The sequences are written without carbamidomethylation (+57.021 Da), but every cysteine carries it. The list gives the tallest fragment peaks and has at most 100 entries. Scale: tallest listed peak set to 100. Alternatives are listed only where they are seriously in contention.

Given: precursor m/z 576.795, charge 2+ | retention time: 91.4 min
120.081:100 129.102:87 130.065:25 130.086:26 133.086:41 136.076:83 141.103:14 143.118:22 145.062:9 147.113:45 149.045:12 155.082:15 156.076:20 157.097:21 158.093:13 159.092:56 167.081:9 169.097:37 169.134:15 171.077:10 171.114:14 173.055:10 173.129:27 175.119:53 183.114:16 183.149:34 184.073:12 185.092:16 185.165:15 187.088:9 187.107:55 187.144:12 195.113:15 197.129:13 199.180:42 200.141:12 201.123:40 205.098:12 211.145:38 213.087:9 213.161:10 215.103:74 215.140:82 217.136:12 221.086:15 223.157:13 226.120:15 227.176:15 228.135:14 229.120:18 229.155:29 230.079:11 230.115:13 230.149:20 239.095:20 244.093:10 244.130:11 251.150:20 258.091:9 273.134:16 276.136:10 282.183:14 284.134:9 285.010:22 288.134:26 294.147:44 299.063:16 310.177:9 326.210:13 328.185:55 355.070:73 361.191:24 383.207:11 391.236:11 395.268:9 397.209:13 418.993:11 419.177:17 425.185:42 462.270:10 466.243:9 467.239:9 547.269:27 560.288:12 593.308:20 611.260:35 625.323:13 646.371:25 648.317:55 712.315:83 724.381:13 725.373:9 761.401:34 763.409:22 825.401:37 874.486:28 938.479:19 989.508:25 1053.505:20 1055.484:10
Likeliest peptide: VDLLTWMM[+15.9949]K
Conf.: near certain
Other candidates: -
Molecular formula: C52H85N11O14S2; Explained intensity: 37%; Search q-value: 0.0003; Source protein: Cystathionine beta-synthase (CYS4, A0ABP0DSA3); Position in protein: 521-529
Identified fragments: [(129.102, "y1-H2O"), (712.315, "y5"), (215.103, "b2"), (159.092, "immonium W"), (648.317, "y5-CH4SO"), (187.107, "a2"), (328.185, "b3"), (147.113, "y1"), (294.147, "y2"), (425.185, "y3"), (825.401, "y6"), (611.260, "y4"), (761.401, "y6-CH4SO"), (874.486, "y7-CH4SO"), (547.269, "y4-CH4SO"), (130.086, "y1-NH3"), (989.508, "y8-CH4SO"), (361.191, "y3-CH4SO"), (1053.505, "y8"), (230.149, "y2-CH4SO"), (938.479, "y7"), (276.136, "y2-H2O"), (310.177, "b3-H2O")]

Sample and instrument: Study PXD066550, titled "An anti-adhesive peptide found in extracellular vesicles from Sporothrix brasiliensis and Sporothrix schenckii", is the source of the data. Source species: Sporothrix sp. Enzyme used for proteolysis: trypsin. Data were collected with HCD fragmentation on Orbitrap Exploris 480.